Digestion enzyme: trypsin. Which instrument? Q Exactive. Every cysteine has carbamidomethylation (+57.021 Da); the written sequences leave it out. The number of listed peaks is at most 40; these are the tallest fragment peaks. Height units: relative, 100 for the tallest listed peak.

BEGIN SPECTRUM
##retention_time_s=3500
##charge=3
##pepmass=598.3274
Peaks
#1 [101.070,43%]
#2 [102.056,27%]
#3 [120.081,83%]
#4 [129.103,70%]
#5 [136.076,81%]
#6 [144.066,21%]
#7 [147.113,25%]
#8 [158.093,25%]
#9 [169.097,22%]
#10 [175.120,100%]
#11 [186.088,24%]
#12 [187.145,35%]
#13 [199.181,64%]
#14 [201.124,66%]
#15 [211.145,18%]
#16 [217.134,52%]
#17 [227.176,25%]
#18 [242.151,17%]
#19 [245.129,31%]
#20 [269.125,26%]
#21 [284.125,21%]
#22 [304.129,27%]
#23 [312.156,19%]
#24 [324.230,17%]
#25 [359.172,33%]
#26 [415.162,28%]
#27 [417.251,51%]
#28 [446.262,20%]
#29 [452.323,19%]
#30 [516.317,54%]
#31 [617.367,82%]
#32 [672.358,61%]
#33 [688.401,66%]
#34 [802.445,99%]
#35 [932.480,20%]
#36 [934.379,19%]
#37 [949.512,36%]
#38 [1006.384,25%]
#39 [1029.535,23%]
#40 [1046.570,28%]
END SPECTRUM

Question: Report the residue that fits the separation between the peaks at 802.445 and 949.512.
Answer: Gap of 147.067 observed, consistent with residue mass 147.068 for phenylalanine (F).

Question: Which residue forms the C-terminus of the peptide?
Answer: Arginine, symbol R.

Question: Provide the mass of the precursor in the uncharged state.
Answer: The m/z less the proton mass (1.00728), all multiplied by 3, is 1791.960 Da.

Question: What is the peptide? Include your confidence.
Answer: ILQGYTAPFNATVIER
Est. probability: 99%
Next best: nothing close

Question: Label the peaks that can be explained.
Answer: 101.07 is Q immonium, 102.06 is E immonium, 120.08 is F immonium, 136.08 is Y immonium, 158.09 is y1-NH3, 169.10 is int. AP, 175.12 is y1, 186.09 is int. QG, 199.18 is a2, 201.12 is int. TV, 217.13 is int. PF-CO, 227.18 is b2, 242.15 is int. LQ, 245.13 is int. PF, 359.17 is int. PFN, 417.25 is y3, 516.32 is y4, 617.37 is y5, 688.40 is y6, 802.45 is y7, 932.48 is y8-NH3, 949.51 is y8, 1029.54 is y9-NH3, 1046.57 is y9

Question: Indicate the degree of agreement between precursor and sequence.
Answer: The m/z calculates to 598.3246, so the error is +4.7 ppm.

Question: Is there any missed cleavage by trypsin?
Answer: Zero.